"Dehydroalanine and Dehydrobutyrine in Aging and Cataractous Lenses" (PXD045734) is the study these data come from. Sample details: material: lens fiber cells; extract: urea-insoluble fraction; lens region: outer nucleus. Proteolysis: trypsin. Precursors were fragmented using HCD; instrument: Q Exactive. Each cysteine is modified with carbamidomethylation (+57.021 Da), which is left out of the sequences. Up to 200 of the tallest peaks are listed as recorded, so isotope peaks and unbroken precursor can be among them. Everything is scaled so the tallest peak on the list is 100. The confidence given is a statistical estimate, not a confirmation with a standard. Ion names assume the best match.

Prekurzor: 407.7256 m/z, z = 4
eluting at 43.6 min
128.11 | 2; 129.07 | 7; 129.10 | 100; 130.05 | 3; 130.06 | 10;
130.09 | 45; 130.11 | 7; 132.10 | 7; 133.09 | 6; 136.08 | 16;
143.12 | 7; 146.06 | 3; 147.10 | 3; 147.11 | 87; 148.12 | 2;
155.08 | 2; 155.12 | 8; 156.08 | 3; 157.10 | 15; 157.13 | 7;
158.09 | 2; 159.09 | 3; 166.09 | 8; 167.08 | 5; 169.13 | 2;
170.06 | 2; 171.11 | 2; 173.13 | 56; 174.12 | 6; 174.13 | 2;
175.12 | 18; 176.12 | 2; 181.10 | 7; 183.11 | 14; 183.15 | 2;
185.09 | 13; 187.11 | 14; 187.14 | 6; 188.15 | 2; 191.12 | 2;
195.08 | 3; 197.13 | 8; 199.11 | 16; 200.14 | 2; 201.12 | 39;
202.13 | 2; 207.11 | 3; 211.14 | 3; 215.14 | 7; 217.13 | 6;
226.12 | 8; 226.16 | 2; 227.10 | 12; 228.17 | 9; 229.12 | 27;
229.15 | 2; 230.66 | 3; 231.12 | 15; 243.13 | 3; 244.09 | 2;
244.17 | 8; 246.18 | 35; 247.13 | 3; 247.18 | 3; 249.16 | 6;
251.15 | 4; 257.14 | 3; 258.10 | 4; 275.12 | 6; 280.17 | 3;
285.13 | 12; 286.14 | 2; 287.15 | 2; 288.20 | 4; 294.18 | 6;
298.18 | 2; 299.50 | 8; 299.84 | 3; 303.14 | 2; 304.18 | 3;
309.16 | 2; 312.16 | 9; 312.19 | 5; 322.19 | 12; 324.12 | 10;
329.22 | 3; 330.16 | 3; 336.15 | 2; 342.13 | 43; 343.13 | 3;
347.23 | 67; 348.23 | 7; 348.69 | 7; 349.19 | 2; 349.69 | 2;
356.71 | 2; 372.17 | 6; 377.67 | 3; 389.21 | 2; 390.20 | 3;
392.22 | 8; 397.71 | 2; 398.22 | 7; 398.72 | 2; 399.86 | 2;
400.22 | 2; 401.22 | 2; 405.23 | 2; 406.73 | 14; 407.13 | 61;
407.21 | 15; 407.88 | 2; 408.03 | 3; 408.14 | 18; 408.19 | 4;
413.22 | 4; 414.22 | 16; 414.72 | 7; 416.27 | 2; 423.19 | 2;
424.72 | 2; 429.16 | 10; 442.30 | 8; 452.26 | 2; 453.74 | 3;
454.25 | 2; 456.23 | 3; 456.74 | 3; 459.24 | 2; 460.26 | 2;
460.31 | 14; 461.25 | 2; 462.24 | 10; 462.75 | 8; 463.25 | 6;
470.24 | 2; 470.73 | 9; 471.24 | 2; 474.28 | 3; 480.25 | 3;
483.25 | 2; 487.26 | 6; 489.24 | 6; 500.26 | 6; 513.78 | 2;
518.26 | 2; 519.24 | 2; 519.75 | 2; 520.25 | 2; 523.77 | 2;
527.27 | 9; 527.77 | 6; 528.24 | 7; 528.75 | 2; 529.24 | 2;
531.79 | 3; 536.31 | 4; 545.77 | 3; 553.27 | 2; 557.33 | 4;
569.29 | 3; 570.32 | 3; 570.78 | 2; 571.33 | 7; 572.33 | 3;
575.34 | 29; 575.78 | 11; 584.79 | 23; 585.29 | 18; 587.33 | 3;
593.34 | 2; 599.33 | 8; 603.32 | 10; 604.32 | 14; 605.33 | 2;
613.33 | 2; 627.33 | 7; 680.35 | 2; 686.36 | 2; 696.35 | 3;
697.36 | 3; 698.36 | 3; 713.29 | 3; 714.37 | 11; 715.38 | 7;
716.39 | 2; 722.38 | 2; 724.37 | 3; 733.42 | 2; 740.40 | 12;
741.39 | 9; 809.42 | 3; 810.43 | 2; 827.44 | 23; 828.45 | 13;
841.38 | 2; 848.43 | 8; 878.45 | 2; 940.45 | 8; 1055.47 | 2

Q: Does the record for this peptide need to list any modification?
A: The answer is no.

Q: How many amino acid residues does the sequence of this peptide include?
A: Peptide length = 14 residues.

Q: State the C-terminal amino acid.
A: Lysine, i.e. K.

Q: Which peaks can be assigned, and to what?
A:
- 147.11: y(1)
- 246.18: y(2)
- 347.23: y(3)
- 174.12: y(3)++
- 460.31: y(4)
- 230.66: y(4)++
- 575.34: y(5)
- 401.22: y(7)++
- 229.12: b(2)
- 593.34: b(5)
- 740.40: b(6)
- 827.44: b(7)
- 414.22: b(7)++
- 527.27: b(9)++
- 584.79: b(10)++
- 129.10: y(1)-H2O
- 130.09: y(1)-NH3
- 228.17: y(2)-H2O
- 229.15: y(2)-NH3
- 329.22: y(3)-H2O
- 442.30: y(4)-H2O
- 557.33: y(5)-H2O
- 392.22: y(7)-H2O++
- 809.42: b(7)-H2O
- 453.74: b(8)-H2O++
- 575.78: b(10)-H2O++
- 201.12: a(2)
- 312.16: internal DLT-H2O
- 324.12: internal PED-H2O
- 330.16: internal DLT
- 342.13: internal PED
- 372.17: internal HFS
- 429.16: internal SPED
- 480.25: internal DVKH
- 500.26: internal KHFS
- 148.12: y(1) iso1
- 202.13: a(2) iso1
- 247.18: y(2) iso1
- 343.13: internal PED iso1
- 348.23: y(3) iso1
- 414.72: b(7)++ iso1
- 454.25: b(8)-H2O++ iso1
- 585.29: b(10)++ iso1
- 810.43: b(7)-H2O iso1
- 828.45: b(7) iso1

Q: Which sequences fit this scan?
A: LDVKHFSPEDLTVK
Certainty: near certain